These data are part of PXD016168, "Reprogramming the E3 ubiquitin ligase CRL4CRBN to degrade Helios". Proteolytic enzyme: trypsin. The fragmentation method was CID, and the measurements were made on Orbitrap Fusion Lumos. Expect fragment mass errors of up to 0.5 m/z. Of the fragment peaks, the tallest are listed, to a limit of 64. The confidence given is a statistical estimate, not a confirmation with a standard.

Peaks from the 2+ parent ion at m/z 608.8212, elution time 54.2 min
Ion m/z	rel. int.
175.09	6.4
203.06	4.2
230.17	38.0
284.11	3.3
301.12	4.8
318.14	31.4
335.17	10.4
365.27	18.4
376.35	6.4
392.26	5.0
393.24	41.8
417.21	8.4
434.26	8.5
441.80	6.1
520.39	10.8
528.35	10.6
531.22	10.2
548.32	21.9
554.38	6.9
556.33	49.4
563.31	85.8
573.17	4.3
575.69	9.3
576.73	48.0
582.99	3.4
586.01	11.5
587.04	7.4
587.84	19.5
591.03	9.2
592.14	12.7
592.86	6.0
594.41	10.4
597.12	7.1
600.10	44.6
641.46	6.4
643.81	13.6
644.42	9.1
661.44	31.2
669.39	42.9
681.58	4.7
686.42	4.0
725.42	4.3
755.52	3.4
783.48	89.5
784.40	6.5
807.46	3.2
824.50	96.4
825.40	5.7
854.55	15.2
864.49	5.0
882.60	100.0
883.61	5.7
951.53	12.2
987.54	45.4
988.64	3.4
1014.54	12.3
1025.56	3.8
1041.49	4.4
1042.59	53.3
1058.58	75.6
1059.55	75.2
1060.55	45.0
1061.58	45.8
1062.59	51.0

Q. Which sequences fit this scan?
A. [+229.1629]-YYINVC[+57.0215]R, probability 99%

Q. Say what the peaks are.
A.
m/z 175.09: y1
m/z 318.14: y2-NH3
m/z 335.17: y2
m/z 365.27: a1
m/z 393.24: b1
m/z 417.21: y3-NH3
m/z 434.26: y3
m/z 528.35: a2
m/z 531.22: y4-NH3
m/z 548.32: y4
m/z 556.33: b2
m/z 600.10: precursor-H2O++
m/z 641.46: a3
m/z 644.42: y5-NH3
m/z 661.44: y5
m/z 669.39: b3
m/z 755.52: a4
m/z 783.48: b4
m/z 784.40: b4 M+1
m/z 807.46: y6-NH3
m/z 824.50: y6
m/z 825.40: y6 M+1
m/z 854.55: a5
m/z 864.49: b5-H2O
m/z 882.60: b5
m/z 883.61: b5 M+1
m/z 1014.54: a6
m/z 1025.56: b6-NH3
m/z 1042.59: b6

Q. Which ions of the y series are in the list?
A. y1, y2, y3, y4, y5 and y6.